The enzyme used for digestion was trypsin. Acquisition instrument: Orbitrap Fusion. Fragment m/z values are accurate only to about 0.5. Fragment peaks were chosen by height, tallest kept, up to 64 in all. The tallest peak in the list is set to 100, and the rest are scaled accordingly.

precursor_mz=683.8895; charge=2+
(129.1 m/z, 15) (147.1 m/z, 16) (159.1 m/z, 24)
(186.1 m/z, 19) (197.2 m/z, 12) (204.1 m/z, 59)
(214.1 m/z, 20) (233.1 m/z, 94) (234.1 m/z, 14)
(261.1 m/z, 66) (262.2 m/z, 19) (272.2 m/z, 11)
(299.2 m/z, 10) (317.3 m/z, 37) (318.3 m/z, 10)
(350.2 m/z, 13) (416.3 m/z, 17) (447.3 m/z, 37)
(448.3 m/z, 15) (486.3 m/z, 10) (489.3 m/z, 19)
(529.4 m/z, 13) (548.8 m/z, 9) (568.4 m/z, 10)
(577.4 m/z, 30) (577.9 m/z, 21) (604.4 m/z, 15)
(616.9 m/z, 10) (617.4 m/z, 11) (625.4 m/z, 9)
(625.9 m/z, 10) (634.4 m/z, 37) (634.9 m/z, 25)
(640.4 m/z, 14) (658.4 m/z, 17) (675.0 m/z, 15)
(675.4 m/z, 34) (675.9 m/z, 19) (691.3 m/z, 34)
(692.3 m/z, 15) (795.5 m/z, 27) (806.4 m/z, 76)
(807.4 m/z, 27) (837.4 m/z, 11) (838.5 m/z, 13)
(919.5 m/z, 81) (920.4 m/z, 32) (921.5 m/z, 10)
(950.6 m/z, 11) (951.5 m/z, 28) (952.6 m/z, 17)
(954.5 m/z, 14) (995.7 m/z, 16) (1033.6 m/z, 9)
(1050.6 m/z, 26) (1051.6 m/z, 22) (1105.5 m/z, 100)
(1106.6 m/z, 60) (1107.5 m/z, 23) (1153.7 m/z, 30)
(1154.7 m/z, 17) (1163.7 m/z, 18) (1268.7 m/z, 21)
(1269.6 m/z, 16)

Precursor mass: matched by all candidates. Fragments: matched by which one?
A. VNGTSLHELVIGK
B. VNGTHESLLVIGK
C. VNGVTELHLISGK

Answer: A

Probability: 0.99
Fragment assignments: y1 = 147.1; y2 = 204.1; y3 = 317.3; y4 = 416.3; y5 = 529.4; y6 = 658.4; y7 = 795.5; y9 = 995.7; y10^2 = 548.8; y11 = 1153.7; y11^2 = 577.4; y12^2 = 634.4; b2 = 214.1; b8 = 838.5; b9 = 951.5; b10 = 1050.6; b11 = 1163.7; y1-H2O = 129.1; y3-H2O = 299.2; y6-H2O = 640.4; b2-NH3 = 197.2; b7-H2O = 691.3; b10-NH3 = 1033.6; a2 or y2-H2O = 186.1; p-H2O^2 = 675.0; b9 iso1 = 952.6; b10 iso1 = 1051.6; y11 iso1 = 1154.7